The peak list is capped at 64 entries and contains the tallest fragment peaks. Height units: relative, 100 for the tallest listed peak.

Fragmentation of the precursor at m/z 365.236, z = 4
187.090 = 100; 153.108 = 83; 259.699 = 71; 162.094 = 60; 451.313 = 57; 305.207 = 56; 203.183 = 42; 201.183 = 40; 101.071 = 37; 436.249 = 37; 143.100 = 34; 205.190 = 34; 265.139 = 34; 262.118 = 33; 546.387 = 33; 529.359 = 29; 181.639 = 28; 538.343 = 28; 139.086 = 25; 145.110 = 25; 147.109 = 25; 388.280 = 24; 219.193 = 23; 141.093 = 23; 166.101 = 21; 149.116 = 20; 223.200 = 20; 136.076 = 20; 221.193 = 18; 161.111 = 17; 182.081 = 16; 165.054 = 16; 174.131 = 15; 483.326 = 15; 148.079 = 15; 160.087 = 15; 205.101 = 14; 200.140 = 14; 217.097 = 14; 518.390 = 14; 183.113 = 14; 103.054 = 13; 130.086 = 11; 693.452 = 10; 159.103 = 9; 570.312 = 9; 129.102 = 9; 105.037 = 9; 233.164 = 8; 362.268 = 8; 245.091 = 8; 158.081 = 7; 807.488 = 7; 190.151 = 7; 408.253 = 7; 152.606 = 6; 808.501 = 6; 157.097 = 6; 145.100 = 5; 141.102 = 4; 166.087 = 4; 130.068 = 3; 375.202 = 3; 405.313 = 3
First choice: K(+304.21)LFNLSK(+304.21), moderate, 75%
Precursor neutral mass: 1456.915 Da
Peak annotations: 451.313 (y1), 305.207 (whole tag), 546.387 (b2), 529.359 (b2-NH3), 538.343 (y2), 518.390 (a2), 693.452 (b3), 807.488 (b4)

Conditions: The digest was prepared with trypsin. For these measurements the instrument was Q Exactive.